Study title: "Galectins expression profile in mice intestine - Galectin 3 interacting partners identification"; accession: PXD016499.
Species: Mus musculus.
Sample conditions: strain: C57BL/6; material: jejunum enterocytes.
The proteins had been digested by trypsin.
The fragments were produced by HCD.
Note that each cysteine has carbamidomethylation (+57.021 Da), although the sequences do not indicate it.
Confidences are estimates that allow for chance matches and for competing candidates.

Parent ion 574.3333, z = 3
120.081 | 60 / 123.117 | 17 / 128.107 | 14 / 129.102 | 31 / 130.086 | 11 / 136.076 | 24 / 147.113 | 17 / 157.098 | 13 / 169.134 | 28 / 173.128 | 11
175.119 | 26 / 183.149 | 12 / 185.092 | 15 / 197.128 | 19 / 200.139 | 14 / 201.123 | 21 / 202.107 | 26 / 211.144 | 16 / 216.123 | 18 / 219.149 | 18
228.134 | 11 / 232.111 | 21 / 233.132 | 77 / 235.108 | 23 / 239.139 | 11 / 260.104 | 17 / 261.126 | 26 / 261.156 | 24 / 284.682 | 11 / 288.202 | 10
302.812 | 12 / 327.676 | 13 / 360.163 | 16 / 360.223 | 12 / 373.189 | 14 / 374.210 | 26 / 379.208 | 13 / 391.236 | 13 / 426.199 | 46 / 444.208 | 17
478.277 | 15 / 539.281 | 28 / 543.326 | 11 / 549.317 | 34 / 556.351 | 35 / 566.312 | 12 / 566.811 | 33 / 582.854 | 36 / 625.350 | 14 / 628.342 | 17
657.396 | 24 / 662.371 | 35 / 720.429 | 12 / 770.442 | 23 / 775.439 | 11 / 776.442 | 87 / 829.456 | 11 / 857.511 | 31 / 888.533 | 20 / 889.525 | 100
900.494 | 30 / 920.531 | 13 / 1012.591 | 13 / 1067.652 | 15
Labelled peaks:
- y1+, 147.113
- y2+, 261.156
- y3+, 360.223
- y5+, 556.351
- y6+, 657.396
- y8+, 857.511
- y10+, 1067.652
- y11++, 582.854
- b2+, 185.092
- b5+, 444.208
- y1-H2O+, 129.102
- y1-NH3+, 130.086
- b5-H2O+, 426.199
- b6-H2O+, 539.281
- a2+, 157.098
Ranked matches:
* (+42.01)-AASATLPPITVTPVVNK | 80%
* anything else | 20%
Measured neutral mass: 1719.978 Da